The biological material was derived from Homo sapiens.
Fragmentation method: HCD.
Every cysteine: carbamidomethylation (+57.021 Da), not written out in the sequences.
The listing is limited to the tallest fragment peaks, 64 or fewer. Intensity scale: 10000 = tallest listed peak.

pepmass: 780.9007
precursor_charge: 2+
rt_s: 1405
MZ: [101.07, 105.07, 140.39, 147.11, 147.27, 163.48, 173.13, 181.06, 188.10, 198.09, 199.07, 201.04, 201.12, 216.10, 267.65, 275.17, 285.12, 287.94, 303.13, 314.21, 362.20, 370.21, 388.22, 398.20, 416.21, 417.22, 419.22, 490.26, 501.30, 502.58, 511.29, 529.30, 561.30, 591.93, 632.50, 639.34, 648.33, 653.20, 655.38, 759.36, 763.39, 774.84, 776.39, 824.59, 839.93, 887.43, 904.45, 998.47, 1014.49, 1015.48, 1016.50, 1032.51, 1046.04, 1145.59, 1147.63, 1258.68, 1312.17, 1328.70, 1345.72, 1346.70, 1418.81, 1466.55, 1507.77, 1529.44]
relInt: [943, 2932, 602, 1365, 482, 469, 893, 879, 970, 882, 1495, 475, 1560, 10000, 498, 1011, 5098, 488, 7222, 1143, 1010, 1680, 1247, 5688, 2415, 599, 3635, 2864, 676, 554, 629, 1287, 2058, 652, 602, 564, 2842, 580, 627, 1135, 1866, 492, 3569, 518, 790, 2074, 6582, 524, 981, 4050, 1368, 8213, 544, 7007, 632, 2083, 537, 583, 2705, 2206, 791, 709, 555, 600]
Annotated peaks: 101.07 -> immonium Q; 147.11 -> y1; 173.13 -> int SL-CO; 188.10 -> a2; 198.09 -> b2-H2O; 199.07 -> b2-NH3; 201.12 -> int SL; 216.10 -> b2; 275.17 -> y2; 285.12 -> b3-H2O; 303.13 -> b3; 314.21 -> int SLL; 362.20 -> y3; 370.21 -> int LQQ; 388.22 -> a4; 398.20 -> b4-H2O; 416.21 -> b4; 419.22 -> y4; 490.26 -> y5; 501.30 -> a5; 511.29 -> b5-H2O; 529.30 -> b5; 561.30 -> y6; 639.34 -> b6-H2O; 648.33 -> y7; 759.36 -> y8-NH3; 776.39 -> y8; 887.43 -> y9-NH3; 904.45 -> y9; 1014.49 -> y10-H2O; 1015.48 -> y10-NH3; 1032.51 -> y10; 1145.59 -> y11; 1258.68 -> y12; 1345.72 -> y13
Best candidate: SQSLLQQQSAAGSQK
ID confidence: confident, 99%
Molecular formula: C63H109N21O25; Calculated mass: 1559.7903 Da; Matched intensity: 81%; Protein's organism: Homo sapiens; Neutral mass: 1559.787 Da